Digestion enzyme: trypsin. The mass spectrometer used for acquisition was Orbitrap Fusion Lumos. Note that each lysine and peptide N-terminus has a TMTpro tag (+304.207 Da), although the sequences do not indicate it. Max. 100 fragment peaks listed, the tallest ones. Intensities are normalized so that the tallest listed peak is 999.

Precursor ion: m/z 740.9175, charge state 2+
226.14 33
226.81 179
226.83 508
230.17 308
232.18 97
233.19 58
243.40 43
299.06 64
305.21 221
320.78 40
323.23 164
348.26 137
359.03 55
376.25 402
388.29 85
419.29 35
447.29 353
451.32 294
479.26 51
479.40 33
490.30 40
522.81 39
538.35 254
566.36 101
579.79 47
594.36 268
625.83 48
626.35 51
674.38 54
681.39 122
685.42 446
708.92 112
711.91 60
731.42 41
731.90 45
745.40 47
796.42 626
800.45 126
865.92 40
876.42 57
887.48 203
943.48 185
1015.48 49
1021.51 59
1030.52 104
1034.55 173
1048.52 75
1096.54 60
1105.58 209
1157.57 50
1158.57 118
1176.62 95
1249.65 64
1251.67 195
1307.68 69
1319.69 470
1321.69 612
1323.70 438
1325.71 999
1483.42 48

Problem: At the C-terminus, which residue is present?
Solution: Lysine (K)

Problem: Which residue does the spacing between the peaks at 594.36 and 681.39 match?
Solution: Delta = 87.03; match: serine (S) (residue mass 87.03).

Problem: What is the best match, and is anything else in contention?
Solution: AAFSDFSK
Probability: 99%

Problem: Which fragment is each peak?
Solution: 305.21 [tag ion], 348.26 [a1], 376.25 [b1], 419.29 [a2], 447.29 [b2], 451.32 [y1], 538.35 [y2], 566.36 [a3], 594.36 [b3], 681.39 [b4], 685.42 [y3], 796.42 [b5], 800.45 [y4], 887.48 [y5], 943.48 [b6], 1030.52 [b7], 1034.55 [y6], 1105.58 [y7]